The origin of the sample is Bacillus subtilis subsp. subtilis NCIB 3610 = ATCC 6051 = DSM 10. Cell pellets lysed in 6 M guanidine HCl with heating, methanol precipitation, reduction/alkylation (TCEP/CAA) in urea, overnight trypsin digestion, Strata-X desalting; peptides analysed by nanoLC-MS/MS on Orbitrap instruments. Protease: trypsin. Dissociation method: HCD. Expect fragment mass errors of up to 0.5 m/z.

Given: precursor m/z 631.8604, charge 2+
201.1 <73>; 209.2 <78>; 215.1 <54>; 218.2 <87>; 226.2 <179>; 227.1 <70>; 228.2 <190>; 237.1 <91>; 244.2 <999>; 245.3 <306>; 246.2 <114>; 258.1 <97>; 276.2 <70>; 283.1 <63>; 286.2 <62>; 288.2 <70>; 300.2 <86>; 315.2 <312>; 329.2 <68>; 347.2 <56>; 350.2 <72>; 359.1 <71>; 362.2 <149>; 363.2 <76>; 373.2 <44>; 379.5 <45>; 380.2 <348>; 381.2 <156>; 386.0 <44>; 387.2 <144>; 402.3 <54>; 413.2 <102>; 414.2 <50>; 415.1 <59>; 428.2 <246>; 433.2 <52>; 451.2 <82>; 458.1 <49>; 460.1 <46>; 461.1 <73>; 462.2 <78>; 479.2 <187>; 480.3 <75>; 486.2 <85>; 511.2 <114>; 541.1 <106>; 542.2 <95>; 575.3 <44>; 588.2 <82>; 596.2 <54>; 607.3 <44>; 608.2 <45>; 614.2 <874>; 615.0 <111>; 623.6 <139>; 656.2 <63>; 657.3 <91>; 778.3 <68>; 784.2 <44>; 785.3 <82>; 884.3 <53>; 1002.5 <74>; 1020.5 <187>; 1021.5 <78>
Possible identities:
1. ELHVKPSIDPK	99%
Elemental formula: C57H95N15O17; Calculated monoisotopic mass: 1261.7030 Da; Share of listed intensity explained: 33%; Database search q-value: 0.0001; Protein match: NH(3)-dependent NAD(+) synthetase (nadE, P08164); Protein positions: 10-20; Protein's organism: Bacillus subtilis; Order taken from the database: E1-L2, P6-I8, P10-K11
Labelled peaks: 244.2: y2, 359.1: y3, 656.2: y6, 1020.5: y9, 380.2: b3, 479.2: b4, 607.3: b5, 226.2: y2-H2O, 362.2: b3-H2O, 461.1: b4-H2O, 215.1: a2, 451.2: a4, 480.3: b4 isotope, 1021.5: y9 isotope